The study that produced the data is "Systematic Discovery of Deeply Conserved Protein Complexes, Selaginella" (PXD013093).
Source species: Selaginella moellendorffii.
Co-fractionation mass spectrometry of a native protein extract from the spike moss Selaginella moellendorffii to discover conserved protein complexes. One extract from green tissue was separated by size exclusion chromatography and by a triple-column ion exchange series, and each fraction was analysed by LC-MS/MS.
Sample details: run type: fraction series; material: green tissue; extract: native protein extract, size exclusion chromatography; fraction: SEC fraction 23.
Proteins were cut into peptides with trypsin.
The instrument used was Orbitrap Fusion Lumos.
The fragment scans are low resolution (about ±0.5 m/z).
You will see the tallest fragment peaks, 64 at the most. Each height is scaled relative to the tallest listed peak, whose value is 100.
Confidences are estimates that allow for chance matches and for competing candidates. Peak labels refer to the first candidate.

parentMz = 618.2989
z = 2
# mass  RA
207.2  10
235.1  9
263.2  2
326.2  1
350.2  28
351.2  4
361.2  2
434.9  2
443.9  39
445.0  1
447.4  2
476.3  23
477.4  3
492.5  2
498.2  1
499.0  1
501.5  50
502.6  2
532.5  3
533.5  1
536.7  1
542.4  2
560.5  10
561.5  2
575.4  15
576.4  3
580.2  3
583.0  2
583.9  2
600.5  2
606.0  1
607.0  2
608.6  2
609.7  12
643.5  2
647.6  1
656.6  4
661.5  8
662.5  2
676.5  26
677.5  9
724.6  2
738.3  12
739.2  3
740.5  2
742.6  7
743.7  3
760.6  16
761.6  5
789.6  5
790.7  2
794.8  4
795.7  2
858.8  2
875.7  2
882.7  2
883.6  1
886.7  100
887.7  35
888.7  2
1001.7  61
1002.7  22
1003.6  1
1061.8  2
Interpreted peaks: 886.7 (y8), 1001.7 (y9), 501.5 (y9++), 443.9 (y8++), 887.7 (y8 M+1), 350.2 (b3), 676.5 (y6), 476.3 (y4), 1002.7 (y9 M+1), 760.6 (b7), 575.4 (y5), 609.7 (p-H2O++), 207.2 (a2), 560.5 (b5), 235.1 (b2), 677.5 (y6 M+1), 661.5 (b6), 742.6 (b7-H2O), 789.6 (y7), 761.6 (b7 M+1), 351.2 (b3 M+1), 477.4 (y4 M+1), 576.4 (y5 M+1), 532.5 (a5), 743.7 (b7-H2O M+1), 875.7 (b8), 447.4 (b4), 492.5 (y9-H2O++), 643.5 (b6-H2O), 1061.8 (b10), 561.5 (b5 M+1), 662.5 (b6 M+1), 790.7 (y7 M+1)
First choice: SFDPITVDADR (99%)
PTMs: none
Molecular formula: C53H82N14O20
Matched intensity: 88%
Bond coverage: 8 of 10
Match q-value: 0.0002
Stretches of unproven order: S1-F2, A9-D10